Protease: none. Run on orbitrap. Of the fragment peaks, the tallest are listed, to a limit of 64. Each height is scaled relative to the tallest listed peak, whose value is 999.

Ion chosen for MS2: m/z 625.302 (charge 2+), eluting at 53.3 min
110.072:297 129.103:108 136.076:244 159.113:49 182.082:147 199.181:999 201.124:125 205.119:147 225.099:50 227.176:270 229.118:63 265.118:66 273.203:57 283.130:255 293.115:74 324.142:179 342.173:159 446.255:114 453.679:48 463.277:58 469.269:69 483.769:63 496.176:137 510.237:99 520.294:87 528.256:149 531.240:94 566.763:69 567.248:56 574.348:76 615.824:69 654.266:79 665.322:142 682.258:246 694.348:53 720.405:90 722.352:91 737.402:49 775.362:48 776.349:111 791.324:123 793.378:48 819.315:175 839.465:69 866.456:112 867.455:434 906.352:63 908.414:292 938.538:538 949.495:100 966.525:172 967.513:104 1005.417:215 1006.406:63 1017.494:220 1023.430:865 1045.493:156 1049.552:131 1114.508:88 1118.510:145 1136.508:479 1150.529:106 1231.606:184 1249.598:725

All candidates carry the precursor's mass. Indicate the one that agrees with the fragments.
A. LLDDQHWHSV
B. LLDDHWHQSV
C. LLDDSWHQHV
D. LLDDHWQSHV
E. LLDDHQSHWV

The answer is A.

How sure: secure, 99%
Ion assignments:
110.072	immonium H
199.181	a2
201.124	internal-LD-CO
205.119	y2
225.099	internal-HS
227.176	b2
229.118	internal-LD
342.173	y3
496.176	internal-DDQH
510.237	y4-H2O
528.256	y4
566.763	b9++
665.322	y5
722.352	b6
775.362	y6-H2O
776.349	y6-NH3
793.378	y6
908.414	b7
1005.417	y8-H2O
1006.406	y8-NH3
1017.494	a8
1023.430	y8
1045.493	b8
1114.508	b9-H2O
1118.510	y9-H2O
1136.508	y9
1249.598	prec